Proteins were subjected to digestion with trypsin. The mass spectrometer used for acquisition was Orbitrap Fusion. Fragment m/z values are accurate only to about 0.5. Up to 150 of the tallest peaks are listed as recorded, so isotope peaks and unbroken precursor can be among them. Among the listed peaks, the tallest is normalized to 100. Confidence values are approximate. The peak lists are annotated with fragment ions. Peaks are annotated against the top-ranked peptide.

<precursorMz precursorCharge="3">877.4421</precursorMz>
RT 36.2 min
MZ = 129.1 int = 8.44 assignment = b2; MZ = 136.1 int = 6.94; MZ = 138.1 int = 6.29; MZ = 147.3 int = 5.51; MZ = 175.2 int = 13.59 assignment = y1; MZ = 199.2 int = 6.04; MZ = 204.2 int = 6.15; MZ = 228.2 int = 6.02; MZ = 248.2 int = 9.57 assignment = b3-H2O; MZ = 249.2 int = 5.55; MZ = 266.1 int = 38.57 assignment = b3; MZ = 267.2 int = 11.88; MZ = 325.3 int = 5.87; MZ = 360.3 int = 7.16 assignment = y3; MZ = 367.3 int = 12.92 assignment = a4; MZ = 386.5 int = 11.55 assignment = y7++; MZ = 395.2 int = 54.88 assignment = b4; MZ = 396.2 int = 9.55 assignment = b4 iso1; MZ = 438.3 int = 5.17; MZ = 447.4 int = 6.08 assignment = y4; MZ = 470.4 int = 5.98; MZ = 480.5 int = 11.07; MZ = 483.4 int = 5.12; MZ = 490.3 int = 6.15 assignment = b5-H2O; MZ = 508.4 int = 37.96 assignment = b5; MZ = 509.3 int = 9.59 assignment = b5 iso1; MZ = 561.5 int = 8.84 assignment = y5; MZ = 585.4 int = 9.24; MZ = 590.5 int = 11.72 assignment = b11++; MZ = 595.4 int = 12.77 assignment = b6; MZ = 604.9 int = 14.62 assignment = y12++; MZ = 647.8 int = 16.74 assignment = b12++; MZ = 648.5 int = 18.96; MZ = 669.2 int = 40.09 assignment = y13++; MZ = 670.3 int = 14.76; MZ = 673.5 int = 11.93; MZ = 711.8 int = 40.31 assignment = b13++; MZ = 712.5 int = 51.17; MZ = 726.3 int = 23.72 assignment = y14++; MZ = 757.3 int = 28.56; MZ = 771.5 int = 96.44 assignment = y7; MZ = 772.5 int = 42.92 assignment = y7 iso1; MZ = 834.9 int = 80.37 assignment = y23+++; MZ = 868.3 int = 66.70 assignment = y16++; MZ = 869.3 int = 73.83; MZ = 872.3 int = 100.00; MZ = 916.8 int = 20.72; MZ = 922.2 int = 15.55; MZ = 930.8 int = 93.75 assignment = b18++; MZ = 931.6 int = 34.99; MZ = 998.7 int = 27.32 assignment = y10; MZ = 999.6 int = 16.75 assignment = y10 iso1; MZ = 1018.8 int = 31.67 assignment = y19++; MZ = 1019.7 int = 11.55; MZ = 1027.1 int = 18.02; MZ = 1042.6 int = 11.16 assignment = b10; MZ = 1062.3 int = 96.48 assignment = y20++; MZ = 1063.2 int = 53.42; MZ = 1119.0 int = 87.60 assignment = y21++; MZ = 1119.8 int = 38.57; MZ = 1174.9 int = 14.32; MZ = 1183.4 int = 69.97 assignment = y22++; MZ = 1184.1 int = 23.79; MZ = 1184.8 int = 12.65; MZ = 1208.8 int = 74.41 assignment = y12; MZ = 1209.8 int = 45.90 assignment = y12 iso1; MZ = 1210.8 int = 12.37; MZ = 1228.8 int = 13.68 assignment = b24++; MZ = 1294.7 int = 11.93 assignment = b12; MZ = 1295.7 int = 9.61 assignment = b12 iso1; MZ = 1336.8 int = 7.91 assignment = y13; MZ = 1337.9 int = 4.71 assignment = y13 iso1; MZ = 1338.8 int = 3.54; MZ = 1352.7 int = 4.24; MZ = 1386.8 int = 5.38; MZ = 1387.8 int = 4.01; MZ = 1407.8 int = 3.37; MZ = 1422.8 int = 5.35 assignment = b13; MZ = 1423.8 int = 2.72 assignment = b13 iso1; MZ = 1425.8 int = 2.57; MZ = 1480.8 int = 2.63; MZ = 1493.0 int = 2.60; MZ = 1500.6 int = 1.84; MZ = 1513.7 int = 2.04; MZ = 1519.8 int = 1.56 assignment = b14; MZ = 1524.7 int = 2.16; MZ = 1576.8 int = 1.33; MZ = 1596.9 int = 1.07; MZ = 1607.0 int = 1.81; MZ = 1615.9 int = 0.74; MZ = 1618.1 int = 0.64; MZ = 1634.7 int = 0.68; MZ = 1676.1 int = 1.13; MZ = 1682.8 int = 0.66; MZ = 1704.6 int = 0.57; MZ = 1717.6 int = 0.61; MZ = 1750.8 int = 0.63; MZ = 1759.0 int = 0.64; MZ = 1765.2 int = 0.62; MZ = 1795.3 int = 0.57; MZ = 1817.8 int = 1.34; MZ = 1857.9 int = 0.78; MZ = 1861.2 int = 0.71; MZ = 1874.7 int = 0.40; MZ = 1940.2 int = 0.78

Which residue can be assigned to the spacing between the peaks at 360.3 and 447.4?
The peaks are 87.1 apart, matching serine (S) with residue mass 87.0.

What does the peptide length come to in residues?
Peptide length = 25 residues.

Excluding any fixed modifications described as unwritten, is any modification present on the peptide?
No, there is none to report.

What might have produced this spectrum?
1) AGHEISNEGFHDKPLGGIPLNSANR [99%]